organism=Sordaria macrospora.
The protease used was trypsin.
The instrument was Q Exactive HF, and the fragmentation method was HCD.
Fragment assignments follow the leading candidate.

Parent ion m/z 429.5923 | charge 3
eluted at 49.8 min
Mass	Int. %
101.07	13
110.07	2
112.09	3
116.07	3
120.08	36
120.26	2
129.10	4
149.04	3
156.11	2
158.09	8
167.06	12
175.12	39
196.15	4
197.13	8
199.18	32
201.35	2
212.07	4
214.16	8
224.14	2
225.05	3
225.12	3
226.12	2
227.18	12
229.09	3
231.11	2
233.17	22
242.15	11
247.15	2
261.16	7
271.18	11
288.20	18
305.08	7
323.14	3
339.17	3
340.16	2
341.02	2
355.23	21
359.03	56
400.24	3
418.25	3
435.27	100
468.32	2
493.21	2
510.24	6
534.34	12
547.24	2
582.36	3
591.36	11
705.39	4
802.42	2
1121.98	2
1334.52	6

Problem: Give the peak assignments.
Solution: {"y1 +R": 175.12, "y2 +I": 288.20, "y3 +F": 435.27, "y4 +V": 534.34, "y5 +G": 591.36, "b2 +LL": 227.18, "b3 +Q": 355.23, "b4 +I": 468.32, "b5 +N": 582.36, "y1-NH3": 158.09, "y2-NH3": 271.18, "y3-NH3": 418.25, "y7-NH3": 802.42, "a2": 199.18, "internal LQ-CO": 214.16, "internal NN": 229.09, "internal FI-CO": 233.17, "internal LQ": 242.15, "internal VF": 247.15, "internal FI": 261.16, "Q immonium": 101.07, "R-NH3 immonium": 112.09, "F immonium": 120.08}

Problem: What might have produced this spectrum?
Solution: {"LLQINNGVFIR": "very high, 99%"}

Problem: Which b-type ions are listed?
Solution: b2, b3, b4 and b5.

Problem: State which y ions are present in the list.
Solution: y1, y2, y3, y4 and y5.